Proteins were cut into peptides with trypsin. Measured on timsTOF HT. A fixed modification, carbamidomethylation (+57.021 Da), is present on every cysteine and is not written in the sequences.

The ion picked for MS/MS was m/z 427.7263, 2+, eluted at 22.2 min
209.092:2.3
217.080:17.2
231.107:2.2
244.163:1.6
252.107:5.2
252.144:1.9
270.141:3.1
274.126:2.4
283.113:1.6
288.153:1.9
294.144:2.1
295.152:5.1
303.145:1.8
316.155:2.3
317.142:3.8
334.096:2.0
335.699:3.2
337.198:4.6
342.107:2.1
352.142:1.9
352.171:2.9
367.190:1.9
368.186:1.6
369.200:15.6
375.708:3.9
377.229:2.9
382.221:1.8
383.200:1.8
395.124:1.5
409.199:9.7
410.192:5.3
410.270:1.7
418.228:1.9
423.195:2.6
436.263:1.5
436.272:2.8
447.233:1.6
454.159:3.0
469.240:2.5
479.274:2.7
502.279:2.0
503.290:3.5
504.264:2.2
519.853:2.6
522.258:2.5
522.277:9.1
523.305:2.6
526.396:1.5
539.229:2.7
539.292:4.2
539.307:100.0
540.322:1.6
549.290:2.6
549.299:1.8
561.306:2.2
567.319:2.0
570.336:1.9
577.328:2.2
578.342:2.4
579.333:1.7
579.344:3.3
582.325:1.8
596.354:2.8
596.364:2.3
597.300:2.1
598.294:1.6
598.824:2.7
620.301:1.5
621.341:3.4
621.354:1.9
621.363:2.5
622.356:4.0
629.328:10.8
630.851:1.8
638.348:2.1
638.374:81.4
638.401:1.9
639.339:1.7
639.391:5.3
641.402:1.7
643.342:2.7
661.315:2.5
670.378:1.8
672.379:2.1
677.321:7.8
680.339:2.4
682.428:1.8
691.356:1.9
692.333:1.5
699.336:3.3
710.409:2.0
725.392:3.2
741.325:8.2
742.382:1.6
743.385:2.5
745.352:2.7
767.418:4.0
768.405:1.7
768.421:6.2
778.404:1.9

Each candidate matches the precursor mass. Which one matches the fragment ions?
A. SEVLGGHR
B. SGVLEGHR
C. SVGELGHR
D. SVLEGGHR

Option A, SEVLGGHR.

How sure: strong
Ion assignments:
y3	369.200
y5	539.307
y6	638.374
y7	767.418
b2	217.080
b3	316.155
b7	680.339
y2-NH3	295.152
y3-NH3	352.171
y4-NH3	409.199
y5-NH3	522.277
a3	288.153
internal GGH	252.107